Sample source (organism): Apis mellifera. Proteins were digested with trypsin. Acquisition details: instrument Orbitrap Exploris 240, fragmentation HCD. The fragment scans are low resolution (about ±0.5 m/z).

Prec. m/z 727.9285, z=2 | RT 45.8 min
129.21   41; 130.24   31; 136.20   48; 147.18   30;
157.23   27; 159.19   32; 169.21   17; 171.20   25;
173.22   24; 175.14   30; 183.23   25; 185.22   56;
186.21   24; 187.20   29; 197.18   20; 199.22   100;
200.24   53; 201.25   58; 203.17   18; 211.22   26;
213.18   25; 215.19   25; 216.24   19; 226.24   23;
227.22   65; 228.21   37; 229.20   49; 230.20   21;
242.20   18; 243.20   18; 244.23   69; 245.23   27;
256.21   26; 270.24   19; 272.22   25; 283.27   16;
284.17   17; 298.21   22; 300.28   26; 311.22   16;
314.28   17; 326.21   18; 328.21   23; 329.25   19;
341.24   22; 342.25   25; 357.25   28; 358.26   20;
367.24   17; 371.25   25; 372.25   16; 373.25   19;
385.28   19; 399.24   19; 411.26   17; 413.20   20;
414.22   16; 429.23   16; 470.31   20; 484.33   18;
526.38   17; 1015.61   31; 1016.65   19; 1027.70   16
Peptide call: LLTTAEAVVAELPK (0.99)
Molecular formula: C66H115N15O21
Monoisotopic mass: 1453.8392 Da
Mass error: +2.2 ppm
Cleavages seen: 6 of 13
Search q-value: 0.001
From protein: Heat shock protein 60A (409384, A0A7M7R753)
Neutral mass: 1453.842 Da
Termini: one end was not made by the enzyme
Stretches of unproven order: A5-E11
Peak identities:
129.21,y1-H2O
147.18,y1
199.22,a2
226.24,y2-H2O
227.22,b2
244.23,y2
300.28,a3
328.21,b3
357.25,y3
411.26,b4-H2O
429.23,b4